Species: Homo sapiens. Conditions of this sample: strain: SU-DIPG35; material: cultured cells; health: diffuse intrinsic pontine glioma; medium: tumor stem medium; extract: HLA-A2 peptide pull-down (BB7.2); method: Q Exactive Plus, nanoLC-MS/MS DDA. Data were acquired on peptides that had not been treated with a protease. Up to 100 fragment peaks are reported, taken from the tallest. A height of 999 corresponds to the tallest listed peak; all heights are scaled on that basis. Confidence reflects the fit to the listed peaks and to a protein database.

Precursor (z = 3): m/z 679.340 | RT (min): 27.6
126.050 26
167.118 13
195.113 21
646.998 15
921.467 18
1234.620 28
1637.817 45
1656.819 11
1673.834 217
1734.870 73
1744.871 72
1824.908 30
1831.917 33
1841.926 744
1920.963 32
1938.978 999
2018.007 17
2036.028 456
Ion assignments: [(1234.62, "y11+"), (1673.83, "y15+"), (1744.87, "y16+ +A"), (1841.93, "y17+ +P"), (921.47, "y17++"), (1938.98, "y18+ +P"), (647.00, "y18+++"), (195.11, "b2+ +PP"), (1831.92, "b17+"), (1656.82, "y15-NH3+"), (1824.91, "y17-NH3+"), (1920.96, "y18-H2O+"), (167.12, "a2+"), (2036.03, "prec+")]
Match: PPPAPVQDRSPSPRHPDVS
How sure: moderate, 65%
Runners-up: PPPAPHDGDRKELPREQP (very weak, 25%)
Measured neutral mass: 2034.998 Da